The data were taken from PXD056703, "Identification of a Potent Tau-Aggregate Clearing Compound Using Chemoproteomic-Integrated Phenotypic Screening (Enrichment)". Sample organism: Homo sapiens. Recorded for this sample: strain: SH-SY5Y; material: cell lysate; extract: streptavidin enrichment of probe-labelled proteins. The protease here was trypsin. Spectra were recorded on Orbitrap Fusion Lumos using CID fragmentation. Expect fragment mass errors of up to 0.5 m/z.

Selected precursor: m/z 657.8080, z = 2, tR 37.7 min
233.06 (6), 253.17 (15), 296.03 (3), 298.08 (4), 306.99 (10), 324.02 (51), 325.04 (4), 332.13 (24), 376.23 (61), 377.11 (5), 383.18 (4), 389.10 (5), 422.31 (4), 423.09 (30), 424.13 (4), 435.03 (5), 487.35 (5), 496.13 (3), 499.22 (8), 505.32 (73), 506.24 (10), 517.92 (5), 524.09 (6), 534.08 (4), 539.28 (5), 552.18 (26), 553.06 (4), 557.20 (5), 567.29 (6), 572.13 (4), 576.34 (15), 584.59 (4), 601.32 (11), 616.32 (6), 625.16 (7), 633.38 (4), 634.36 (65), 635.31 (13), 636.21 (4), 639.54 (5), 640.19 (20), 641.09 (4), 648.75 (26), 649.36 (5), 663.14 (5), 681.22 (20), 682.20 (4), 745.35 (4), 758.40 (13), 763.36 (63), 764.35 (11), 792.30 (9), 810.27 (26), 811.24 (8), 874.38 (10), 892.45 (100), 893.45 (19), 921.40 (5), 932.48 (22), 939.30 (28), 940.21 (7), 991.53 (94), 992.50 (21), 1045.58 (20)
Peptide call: YC(cam)VEEEEK(tmt) [0.99]
Formula: C53[13C]4H88N11[15N]O21S
Error: +0.2 ppm
Share of listed intensity explained: 77%
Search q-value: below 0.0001
Source protein: General transcription factor II-I (GTF2I, P78347)
Protein positions: 79-86
Species: Homo sapiens
Measured neutral mass: 1313.601 Da
Matched peaks:
233.06 6 ?
253.17 15 ?
296.03 3 a2
298.08 4 ?
306.99 10 ?
324.02 51 b2
325.04 4 ?
332.13 24 ?
376.23 61 y1
377.11 5 y1 M+1
383.18 4 ?
389.10 5 ?
422.31 4 ?
423.09 30 b3
424.13 4 b3 M+1
435.03 5 ?
487.35 5 ?
496.13 3 ?
499.22 8 ?
505.32 73 y2
506.24 10 y2 M+1
517.92 5 ?
524.09 6 ?
534.08 4 b4-H2O
539.28 5 ?
552.18 26 b4
553.06 4 b4 M+1
557.20 5 ?
567.29 6 ?
572.13 4 ?
576.34 15 y7^2+
584.59 4 ?
601.32 11 ?
616.32 6 y3-H2O
625.16 7 ?
633.38 4 ?
634.36 65 y3
635.31 13 y3 M+1
636.21 4 ?
639.54 5 ?
640.19 20 ?
641.09 4 ?
648.75 26 precursor-H2O^2+
649.36 5 ?
663.14 5 b5-H2O
681.22 20 b5
682.20 4 b5 M+1
745.35 4 y4-H2O
758.40 13 ?
763.36 63 y4
764.35 11 y4 M+1
792.30 9 b6-H2O
810.27 26 b6
811.24 8 b6 M+1
874.38 10 y5-H2O
892.45 100 y5
893.45 19 y5 M+1
921.40 5 b7-H2O
932.48 22 ?
939.30 28 b7
940.21 7 b7 M+1
991.53 94 y6
992.50 21 y6 M+1
1045.58 20 ?